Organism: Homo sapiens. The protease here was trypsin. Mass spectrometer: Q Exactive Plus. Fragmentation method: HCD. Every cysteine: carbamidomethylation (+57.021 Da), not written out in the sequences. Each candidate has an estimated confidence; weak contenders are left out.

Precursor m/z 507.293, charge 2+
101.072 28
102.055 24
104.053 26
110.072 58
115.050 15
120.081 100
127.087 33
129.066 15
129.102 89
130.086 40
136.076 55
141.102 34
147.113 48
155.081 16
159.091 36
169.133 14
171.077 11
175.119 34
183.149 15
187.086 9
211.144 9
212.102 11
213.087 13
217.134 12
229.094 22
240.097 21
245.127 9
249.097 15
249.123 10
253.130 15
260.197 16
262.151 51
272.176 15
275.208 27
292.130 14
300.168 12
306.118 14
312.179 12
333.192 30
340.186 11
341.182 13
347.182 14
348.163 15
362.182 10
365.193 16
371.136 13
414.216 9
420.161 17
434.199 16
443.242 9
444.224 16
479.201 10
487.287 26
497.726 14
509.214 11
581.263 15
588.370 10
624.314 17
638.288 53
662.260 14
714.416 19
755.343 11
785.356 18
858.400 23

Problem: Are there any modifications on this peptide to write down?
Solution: Negative.

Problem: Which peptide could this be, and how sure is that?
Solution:
- LWNIPDKK (98%)

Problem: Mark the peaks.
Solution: 129.102 y1-H2O, 147.113 y1, 130.086 y1-NH3, 159.091 imm W, 275.208 y2, 487.287 y4, 714.416 y6, 272.176 a2, 300.168 b2, 414.216 b3
Probably mixed in: GGNFGFGDSR (2+), giving 115.050 b2, 175.119 y1, 229.094 b3, 262.151 y2, 434.199 y4, 638.288 y6, 785.356 y7